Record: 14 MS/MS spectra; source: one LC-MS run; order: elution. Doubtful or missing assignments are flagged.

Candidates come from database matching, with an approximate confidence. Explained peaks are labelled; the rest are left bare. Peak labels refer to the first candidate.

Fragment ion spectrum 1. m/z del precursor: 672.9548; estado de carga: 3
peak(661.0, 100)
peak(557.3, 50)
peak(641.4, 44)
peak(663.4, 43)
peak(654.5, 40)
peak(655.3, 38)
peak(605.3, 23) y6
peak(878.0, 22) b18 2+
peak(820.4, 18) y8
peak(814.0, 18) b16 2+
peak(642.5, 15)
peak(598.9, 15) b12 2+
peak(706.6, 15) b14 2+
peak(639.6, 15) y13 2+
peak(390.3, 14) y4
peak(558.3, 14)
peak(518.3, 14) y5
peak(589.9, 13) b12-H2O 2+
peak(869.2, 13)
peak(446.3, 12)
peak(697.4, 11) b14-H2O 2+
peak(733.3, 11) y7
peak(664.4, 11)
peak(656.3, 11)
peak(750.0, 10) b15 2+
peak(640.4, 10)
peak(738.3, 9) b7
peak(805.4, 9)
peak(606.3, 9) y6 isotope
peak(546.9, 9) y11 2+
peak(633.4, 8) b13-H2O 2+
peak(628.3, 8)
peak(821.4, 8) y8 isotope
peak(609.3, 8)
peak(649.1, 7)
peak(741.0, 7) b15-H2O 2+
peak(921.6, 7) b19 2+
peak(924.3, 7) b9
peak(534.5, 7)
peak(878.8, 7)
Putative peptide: EHGAEDVGEGSQSQSQGASR at M+1 (40%) or EHGAEDVGEGSQ(+0.98)SQSQGASR (40%) or EHGAEDVGEGSQSQ(+0.98)SQGASR (5%)

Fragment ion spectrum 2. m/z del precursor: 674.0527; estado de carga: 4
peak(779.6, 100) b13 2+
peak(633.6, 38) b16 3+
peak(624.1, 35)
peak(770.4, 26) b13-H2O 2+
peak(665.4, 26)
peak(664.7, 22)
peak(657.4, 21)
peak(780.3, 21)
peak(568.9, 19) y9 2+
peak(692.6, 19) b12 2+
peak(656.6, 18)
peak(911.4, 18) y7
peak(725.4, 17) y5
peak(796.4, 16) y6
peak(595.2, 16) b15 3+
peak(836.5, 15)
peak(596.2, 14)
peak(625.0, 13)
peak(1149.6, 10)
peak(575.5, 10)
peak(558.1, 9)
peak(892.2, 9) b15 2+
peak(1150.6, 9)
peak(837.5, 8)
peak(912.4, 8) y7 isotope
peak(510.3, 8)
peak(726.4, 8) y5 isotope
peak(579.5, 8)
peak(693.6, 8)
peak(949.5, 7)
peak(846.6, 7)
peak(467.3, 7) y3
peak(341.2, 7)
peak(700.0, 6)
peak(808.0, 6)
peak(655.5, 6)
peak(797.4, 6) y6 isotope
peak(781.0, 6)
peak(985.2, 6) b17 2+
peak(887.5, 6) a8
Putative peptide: LLHPTDTHQNPEC(+71.04)PQDAEEYER (40%)

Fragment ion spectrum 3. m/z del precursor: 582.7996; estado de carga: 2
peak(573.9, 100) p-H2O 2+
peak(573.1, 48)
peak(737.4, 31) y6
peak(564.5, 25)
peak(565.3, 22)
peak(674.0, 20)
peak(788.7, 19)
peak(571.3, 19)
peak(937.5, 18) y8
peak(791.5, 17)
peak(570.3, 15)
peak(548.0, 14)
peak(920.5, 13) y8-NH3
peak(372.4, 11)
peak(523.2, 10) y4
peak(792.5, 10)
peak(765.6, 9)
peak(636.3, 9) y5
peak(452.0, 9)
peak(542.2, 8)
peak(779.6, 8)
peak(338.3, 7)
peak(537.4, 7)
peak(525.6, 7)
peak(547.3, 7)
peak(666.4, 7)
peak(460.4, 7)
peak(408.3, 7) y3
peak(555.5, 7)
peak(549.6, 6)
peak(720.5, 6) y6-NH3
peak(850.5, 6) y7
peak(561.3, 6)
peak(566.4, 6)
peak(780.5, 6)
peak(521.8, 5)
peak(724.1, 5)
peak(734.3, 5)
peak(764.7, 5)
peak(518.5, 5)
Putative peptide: LNSITLDSC(+71.04)K (70%)

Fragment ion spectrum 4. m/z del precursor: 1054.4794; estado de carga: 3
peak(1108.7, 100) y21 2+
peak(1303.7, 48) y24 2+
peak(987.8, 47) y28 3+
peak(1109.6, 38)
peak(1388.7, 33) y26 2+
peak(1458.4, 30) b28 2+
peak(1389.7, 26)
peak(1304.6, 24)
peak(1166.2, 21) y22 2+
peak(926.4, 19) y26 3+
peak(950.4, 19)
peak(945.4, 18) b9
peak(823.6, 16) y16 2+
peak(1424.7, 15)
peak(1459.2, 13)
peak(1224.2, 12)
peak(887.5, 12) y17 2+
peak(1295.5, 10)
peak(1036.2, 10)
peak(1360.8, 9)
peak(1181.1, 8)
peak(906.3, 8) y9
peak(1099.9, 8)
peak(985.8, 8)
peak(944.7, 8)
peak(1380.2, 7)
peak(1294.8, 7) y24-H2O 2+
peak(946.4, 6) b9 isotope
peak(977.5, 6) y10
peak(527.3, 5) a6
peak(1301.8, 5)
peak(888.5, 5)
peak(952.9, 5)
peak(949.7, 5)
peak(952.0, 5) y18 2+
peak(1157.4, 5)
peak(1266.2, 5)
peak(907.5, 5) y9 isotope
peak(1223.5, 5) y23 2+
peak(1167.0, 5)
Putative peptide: AELAGIC(+57.02)DDPSEEKPAKENEASSAENGDVK at M+1 (90%)
Calculated monoisotopic mass: 3159.4150 Da
Share of listed intensity explained: 61%

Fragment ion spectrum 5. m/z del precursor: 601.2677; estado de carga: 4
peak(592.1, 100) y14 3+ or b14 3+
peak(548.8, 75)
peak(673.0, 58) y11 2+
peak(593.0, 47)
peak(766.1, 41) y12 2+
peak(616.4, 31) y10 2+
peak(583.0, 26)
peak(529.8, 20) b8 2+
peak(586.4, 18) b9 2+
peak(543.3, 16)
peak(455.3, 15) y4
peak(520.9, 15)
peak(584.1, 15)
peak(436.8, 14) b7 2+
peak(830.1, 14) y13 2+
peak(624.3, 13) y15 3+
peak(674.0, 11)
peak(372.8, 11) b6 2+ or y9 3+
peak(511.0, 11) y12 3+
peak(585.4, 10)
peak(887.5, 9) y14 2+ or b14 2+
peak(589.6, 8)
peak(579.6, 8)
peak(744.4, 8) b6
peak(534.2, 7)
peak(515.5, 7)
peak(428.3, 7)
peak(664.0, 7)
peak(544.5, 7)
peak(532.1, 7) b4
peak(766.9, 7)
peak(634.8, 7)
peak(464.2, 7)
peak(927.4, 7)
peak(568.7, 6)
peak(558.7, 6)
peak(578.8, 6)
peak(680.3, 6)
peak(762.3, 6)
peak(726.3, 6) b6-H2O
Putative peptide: NKEC(+57.02)PDQWLDRDDTC(+71.04)PNPK (35%)

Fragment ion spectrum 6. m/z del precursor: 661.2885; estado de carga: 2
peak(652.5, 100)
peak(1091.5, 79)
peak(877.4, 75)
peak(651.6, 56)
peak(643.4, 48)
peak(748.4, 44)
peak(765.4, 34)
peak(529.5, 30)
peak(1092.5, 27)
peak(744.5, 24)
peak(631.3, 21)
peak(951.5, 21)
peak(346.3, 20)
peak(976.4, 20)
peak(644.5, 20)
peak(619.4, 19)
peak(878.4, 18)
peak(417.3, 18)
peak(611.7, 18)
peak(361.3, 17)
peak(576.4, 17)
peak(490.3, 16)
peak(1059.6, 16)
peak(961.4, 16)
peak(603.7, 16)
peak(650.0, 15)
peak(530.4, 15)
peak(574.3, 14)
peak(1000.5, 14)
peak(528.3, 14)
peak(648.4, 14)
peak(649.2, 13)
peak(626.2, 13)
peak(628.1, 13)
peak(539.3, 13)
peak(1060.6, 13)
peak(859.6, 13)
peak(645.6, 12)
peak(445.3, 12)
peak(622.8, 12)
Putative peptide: none found

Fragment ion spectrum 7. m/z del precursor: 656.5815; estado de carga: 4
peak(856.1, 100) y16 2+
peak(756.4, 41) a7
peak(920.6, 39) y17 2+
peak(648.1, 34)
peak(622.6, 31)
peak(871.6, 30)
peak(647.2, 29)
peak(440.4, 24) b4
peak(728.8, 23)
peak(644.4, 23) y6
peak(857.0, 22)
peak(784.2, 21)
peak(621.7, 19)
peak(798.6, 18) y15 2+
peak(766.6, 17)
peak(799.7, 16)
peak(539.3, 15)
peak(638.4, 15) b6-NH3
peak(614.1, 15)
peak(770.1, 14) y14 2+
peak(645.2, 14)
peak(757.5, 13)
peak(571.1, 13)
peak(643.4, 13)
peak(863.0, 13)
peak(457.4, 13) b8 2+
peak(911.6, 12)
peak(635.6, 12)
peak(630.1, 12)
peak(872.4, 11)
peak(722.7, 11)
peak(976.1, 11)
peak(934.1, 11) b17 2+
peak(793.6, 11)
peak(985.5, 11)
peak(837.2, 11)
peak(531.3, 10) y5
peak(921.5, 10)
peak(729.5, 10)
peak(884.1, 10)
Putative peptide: KVVISQEEN(+0.98)GDDIDHDALLAEAIK (80%)

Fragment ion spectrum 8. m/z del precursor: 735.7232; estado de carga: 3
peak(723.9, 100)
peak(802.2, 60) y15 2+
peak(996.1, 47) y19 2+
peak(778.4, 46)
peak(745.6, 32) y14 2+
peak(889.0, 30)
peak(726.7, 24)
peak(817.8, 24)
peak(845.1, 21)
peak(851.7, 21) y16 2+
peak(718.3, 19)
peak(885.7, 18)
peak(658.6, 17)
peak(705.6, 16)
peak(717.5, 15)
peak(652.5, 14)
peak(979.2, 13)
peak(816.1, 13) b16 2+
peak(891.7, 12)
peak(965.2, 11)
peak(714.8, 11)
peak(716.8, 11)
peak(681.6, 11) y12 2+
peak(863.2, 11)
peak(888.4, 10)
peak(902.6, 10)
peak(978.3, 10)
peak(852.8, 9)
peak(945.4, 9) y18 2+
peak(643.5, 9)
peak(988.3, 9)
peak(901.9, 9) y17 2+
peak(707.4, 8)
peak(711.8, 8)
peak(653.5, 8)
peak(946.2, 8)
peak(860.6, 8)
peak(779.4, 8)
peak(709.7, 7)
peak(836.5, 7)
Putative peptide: LTTSTVLGAC(+71.04)GFHGDVLTLTK (30%)

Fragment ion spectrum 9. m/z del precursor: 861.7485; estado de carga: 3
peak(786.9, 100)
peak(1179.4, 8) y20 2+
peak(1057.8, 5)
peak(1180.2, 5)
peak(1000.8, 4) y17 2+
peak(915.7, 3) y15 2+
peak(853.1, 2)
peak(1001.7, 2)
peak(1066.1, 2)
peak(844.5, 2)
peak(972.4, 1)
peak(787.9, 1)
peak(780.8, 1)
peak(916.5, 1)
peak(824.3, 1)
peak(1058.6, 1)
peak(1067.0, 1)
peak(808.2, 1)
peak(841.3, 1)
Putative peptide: LLPEMGLSQDEIELHGC(+57.02)AIQC(+71.04)R (30%)

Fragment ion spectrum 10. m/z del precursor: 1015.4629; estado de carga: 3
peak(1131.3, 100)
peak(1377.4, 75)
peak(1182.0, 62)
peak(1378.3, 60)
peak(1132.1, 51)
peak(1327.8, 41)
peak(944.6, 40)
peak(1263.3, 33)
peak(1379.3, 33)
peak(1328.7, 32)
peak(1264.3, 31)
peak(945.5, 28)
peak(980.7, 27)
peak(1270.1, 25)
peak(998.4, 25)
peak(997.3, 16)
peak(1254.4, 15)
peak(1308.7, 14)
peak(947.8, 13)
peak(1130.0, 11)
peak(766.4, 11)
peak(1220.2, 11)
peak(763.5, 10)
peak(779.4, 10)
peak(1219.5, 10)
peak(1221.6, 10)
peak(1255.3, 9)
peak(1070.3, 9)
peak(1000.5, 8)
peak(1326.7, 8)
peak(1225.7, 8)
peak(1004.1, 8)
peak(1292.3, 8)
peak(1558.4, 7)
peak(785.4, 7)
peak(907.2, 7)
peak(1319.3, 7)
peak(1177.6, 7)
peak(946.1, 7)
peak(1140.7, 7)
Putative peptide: no confident match

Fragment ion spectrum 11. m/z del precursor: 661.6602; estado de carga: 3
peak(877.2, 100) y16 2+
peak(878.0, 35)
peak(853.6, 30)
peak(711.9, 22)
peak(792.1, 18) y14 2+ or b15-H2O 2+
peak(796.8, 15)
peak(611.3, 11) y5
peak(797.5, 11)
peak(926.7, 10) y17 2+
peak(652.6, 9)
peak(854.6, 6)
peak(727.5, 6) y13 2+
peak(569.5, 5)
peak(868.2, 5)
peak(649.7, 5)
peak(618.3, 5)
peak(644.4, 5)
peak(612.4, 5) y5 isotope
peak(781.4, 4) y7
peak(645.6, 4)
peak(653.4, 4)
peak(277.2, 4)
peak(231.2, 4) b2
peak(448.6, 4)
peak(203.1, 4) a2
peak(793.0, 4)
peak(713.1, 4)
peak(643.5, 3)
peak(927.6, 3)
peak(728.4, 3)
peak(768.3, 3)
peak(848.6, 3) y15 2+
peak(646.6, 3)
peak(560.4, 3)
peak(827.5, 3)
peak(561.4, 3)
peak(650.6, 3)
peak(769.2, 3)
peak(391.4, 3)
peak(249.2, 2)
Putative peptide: MVGLEDTVLEN(+0.98)GIPMHAR (95%)
Calculated monoisotopic mass: 1981.9601 Da
Share of listed intensity explained: 44%

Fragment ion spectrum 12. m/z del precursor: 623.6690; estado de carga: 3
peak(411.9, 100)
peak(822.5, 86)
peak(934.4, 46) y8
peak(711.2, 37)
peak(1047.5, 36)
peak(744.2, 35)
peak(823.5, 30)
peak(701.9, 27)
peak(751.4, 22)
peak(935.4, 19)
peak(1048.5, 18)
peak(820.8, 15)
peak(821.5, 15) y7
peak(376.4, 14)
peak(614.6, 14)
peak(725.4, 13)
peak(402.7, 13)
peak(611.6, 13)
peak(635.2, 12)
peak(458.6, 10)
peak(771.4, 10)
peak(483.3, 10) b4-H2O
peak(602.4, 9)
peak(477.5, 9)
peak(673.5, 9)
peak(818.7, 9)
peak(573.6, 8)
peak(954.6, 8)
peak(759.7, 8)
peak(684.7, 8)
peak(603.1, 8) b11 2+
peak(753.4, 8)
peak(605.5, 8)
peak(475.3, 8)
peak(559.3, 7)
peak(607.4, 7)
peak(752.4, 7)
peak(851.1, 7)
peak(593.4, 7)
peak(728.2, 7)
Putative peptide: C(+57.02)LLNLGTYLVGYDVLR (25%)

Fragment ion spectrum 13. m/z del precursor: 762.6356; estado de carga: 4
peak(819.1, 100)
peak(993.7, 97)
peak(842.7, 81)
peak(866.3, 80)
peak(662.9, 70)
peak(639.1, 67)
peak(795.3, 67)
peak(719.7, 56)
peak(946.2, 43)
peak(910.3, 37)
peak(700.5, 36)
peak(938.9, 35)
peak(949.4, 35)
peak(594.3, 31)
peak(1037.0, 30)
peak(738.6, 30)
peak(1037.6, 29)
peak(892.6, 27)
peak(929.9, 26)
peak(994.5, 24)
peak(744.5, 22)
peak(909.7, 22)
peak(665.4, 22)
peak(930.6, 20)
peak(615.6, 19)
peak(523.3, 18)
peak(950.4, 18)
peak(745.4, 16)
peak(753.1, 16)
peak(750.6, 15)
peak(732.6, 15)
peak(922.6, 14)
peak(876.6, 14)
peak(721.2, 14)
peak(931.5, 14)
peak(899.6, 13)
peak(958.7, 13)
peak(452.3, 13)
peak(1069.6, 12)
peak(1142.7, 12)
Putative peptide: none found

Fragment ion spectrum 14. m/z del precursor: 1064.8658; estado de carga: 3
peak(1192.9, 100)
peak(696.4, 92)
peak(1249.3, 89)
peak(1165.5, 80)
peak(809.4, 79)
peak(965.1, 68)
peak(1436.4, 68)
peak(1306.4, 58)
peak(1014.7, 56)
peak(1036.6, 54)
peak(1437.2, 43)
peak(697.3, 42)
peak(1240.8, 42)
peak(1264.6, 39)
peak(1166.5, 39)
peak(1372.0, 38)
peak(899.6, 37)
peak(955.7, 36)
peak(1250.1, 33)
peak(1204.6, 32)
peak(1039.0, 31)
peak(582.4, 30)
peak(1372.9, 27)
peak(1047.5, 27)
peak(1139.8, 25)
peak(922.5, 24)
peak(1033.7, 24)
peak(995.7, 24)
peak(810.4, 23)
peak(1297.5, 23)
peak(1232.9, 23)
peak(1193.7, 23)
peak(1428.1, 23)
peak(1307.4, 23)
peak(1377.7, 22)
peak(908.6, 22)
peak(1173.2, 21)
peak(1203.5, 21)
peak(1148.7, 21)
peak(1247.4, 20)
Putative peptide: no confident match

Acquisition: Taxonomy: Magallana gigas. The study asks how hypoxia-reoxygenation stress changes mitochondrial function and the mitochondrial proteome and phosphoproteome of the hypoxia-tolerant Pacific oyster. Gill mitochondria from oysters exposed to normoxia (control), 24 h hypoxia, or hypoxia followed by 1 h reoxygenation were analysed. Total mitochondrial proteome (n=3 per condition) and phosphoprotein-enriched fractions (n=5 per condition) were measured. The sample: material: gill mitochondria; extract: phosphoprotein-enriched mitochondrial proteins. The proteins had been digested by trypsin. The data were collected using CID fragmentation. Fragment masses are of low resolution, good to about 0.5 m/z.